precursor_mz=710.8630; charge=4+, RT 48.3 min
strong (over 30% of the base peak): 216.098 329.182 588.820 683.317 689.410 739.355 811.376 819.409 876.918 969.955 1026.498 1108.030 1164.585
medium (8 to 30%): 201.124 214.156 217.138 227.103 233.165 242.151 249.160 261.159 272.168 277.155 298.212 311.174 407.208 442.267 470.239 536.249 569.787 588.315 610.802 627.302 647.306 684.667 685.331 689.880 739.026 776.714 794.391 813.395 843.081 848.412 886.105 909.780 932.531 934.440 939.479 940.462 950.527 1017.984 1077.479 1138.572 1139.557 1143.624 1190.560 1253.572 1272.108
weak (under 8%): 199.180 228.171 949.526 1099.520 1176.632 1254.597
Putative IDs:
- LALSQLYLADDRLDDAQKQFETMR (prob. 0.99)
Mods: none
Molecular formula: C123H198N34O41S
Explained intensity: 72%
Cleavages seen: 17 of 23
Precursor neutral mass: 2839.423 Da
Peaks accounted for: {"y3": 407.208, "y4": 536.249, "y5": 683.317, "y6": 811.376, "y7": 939.479, "y7++": 470.239, "y9": 1138.572, "y9++": 569.787, "y10++": 627.302, "y13++": 819.409, "y14++": 876.918, "y15++": 934.440, "y16++": 969.955, "y17++": 1026.498, "y17+++": 684.667, "y18++": 1108.030, "y18+++": 739.026, "y19++": 1164.585, "y19+++": 776.714, "y21++": 1272.108, "y21+++": 848.412, "y22+++": 886.105, "y23+++": 909.780, "b3": 298.212, "y17-NH3++": 1017.984, "y18-NH3++": 1099.520, "internal LS": 201.124, "internal QL-CO": 214.156, "internal SQ": 216.098, "internal QL": 242.151, "internal LY-CO": 249.160, "internal LY": 277.155, "internal LSQ-H2O": 311.174, "internal LSQ": 329.182, "internal LSQL": 442.267, "y18+++ M+1": 739.355}

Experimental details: Sample source (organism): Burkholderia sp. H5.7(2011). The digesting enzyme was trypsin. Instrument for these spectra: Q Exactive.